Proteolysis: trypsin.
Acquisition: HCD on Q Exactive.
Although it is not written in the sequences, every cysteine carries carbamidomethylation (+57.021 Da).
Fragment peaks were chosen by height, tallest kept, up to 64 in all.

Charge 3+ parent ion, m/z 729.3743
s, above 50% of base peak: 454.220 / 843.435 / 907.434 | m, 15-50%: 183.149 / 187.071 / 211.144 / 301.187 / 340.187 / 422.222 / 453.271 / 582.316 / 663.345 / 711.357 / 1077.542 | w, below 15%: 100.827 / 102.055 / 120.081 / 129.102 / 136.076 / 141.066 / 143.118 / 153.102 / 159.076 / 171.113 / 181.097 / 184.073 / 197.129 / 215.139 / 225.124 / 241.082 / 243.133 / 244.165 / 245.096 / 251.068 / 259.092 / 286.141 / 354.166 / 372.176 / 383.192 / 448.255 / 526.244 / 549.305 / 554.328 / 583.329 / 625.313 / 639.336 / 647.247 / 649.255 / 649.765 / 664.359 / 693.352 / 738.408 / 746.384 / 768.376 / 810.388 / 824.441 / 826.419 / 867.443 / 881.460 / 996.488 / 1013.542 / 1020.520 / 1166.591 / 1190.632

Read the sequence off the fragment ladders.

Neutral precursor mass: 2185.101 Da, from m/z 729.3743 at charge 3+.

Beginning at water plus a proton (19.018), read the y ions from the C-terminus:
y2 244.165: +225.147 = a gap (could be K + P, in either order)
y3 301.187: +57.022 = G
y4 448.255: +147.068 = F
y5 549.305: +101.050 = T
y6 663.345: +114.040 = N
y7 810.388: +147.043 = M(+15.99)
y8 907.434: +97.046 = P
y9 1020.520: +113.086 = L/I
y10 1077.542: +57.022 = G
y11 1190.632: +113.090 = L/I
MH+ exceeds the last y ion by 995.48, corresponding to a gap, left open

b series from the N-terminal end, starting value H+ (1.007):
b? 187.071: +186.064 = a gap (could be W, or A + D, or E + G, in either order)
b? 286.141: +99.070 = V
b? 383.192: +97.051 = P
b? 625.313: +242.121 = a gap (could be E + L/I, or K + N, or N + Q, in either order)
b? 738.408: +113.095 = L/I
b? 867.443: +129.035 = E
b? 996.488: +129.045 = E
b? 1166.591: +170.103 = a gap (could be A + V, or G + L/I, in either order)

Partial sequence: <186.064>VP<242.121>LEELGLPM[Oxidation]NTFG<225.147>. L = Leu or Ile.

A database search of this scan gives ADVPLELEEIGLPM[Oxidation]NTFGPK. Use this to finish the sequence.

AD weighs 186.064, for the gap of 186.064.
LE weighs 242.127, for the gap of 242.121.
PK weighs 225.148, for the gap of 225.147.
The whole peptide comes to 2185.098 Da, against 2185.101 measured.

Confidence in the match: near certain, 99%
Peak identities: E immonium = 102.06 | F immonium = 120.08 | y1-H2O = 129.10 | internal IG-CO = 143.12 | a2 = 159.08 | internal IG = 171.11 | internal PL-CO = 183.15 | b2 = 187.07 | internal VP = 197.13 | internal PL = 211.14 | internal LE-CO = 215.14 | internal LE-H2O = 225.12 | internal EE-H2O = 241.08 | internal LE = 243.13 | y2 = 244.17 | internal PM[Oxidation] = 245.10 | internal EE = 259.09 | b3 = 286.14 | y3 = 301.19 | internal PLE = 340.19 | internal ELE-H2O = 354.17 | internal ELE = 372.18 | b4 = 383.19 | y8-CH4SO²⁺ = 422.22 | y4 = 448.26 | internal PLEL = 453.27 | y8²⁺ = 454.22 | y5 = 549.31 | internal PLELE = 582.32 | b6 = 625.31 | y6 = 663.35 | internal PLELEE = 711.36 | b7 = 738.41 | y7-CH4SO = 746.38 | y7 = 810.39 | y8-CH4SO = 843.44 | b8 = 867.44 | y8 = 907.43 | b9 = 996.49 | y10-CH4SO = 1013.54 | y9 = 1020.52 | y10 = 1077.54 | b11 = 1166.59 | y11 = 1190.63